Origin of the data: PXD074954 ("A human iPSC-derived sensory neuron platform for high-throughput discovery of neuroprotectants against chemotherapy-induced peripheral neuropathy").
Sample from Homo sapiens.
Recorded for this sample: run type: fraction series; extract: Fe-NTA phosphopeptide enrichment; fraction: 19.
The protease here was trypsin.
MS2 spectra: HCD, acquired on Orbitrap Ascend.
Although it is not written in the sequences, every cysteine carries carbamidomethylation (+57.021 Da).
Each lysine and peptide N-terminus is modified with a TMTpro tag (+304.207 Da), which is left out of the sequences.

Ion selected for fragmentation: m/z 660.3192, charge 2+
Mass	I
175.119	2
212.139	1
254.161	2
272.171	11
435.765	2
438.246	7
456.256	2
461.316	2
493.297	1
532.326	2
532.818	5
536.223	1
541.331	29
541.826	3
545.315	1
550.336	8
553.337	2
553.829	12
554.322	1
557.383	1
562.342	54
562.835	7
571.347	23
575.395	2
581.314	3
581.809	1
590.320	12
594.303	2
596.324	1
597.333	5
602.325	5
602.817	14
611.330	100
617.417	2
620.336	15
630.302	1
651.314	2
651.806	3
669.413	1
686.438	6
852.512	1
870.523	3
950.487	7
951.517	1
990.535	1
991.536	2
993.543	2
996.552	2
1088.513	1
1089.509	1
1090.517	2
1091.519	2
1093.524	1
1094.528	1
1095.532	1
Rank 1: RRS[+79.9663]PS[+79.9663]PR
Estimated probability: 0.99
Modifications: phosphorylation on S3 and phosphorylation on S5 | Precursor mass error: +0.4 ppm | Share of listed intensity explained: 38% | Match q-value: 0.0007 | Stretches of unproven order: P4-S5
Fragment matches: 175.119 is y1; 272.171 is y2; 536.223 is y4; 461.316 is b1; 617.417 is b2; 254.161 is y2-H2O; 438.246 is y4-H3PO4; 686.438 is b3-H3PO4; 950.487 is b5-H3PO4; 611.330 is p-H3PO4²⁺; 651.314 is p-H2O²⁺; 651.806 is p-NH3²⁺